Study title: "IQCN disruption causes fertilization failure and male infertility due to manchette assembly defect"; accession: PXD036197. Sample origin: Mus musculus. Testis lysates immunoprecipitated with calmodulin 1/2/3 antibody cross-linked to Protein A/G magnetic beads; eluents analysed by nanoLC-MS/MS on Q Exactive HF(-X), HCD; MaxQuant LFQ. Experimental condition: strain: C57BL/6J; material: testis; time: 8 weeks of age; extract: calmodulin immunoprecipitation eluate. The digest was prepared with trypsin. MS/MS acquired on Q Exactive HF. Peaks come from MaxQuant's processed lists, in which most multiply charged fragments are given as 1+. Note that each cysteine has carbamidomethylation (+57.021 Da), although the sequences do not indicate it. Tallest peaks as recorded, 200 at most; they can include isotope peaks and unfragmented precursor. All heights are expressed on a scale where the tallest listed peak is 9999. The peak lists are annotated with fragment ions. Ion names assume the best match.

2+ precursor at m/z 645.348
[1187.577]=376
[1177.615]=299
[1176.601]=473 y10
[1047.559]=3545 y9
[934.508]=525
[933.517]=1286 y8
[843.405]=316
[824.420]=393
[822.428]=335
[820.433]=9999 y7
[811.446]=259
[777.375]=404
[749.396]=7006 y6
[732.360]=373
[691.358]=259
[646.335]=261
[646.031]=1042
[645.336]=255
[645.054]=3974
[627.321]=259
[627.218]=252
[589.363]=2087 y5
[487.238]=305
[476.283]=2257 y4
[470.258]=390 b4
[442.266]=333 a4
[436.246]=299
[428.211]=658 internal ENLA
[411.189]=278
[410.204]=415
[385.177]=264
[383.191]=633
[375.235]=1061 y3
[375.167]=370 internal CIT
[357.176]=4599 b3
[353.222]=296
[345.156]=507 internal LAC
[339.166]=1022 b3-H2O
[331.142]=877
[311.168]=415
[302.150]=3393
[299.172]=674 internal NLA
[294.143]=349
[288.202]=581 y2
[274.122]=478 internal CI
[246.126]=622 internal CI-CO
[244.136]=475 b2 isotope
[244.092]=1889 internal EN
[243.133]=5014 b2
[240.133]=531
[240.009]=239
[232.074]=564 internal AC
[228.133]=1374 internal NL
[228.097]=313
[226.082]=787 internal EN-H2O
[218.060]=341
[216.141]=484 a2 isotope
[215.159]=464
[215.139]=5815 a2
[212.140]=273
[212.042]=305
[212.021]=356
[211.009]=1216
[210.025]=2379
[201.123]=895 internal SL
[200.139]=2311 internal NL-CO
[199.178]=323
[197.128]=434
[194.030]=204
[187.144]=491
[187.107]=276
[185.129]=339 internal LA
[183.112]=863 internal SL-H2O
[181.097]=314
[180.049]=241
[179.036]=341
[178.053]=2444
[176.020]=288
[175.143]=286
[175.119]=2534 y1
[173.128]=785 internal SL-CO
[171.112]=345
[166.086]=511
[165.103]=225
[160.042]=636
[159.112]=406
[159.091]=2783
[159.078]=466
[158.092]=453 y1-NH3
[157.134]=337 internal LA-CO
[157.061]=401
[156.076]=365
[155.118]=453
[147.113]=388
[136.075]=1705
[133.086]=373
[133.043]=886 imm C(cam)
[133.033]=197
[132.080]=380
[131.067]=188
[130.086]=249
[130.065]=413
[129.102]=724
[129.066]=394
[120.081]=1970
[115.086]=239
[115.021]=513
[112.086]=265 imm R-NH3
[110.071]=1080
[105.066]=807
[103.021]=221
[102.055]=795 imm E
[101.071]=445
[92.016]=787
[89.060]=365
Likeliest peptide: IENLACITSLR [confident]
Formula: C54H96N16O18S | Matched intensity: 58% | Cleavages seen: 10 of 10 | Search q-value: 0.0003 | Protein: Leucine-rich repeat-containing protein 46 (Lrrc46, Q9DAP0) | Residues: 85-95 | Taxon: Mus musculus | Measured neutral mass: 1288.681 Da | Order not fixed by the main ion series: none